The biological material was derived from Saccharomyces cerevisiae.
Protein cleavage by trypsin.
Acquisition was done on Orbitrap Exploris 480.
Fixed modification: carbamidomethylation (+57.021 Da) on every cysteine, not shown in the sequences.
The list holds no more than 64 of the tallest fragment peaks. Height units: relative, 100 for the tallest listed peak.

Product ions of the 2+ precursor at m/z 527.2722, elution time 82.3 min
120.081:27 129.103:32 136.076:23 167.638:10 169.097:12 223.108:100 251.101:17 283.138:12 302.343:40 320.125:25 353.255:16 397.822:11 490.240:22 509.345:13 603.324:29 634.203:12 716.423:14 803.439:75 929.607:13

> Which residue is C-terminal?
Arginine (R).

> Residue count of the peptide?
8 residues.

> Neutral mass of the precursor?
By the relation M = (m/z − 1.00728) × 2, M is 1052.530 Da.

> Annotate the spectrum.
y3+ +WER 490.240
y4+ +I 603.324
y6+ +SL 803.439
b2+ +SY 251.101
b3-H2O+ 320.125
a2+ 223.108
imm Y 136.076

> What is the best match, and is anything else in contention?
SYSLIWER (confidence 99%)

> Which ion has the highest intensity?
The m/z 223.108 peak is a2+, meaning the first 2 residues (SY), charge 1+, minus CO.

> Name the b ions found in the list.
b2.

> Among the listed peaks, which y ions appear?
y3, y4 and y6.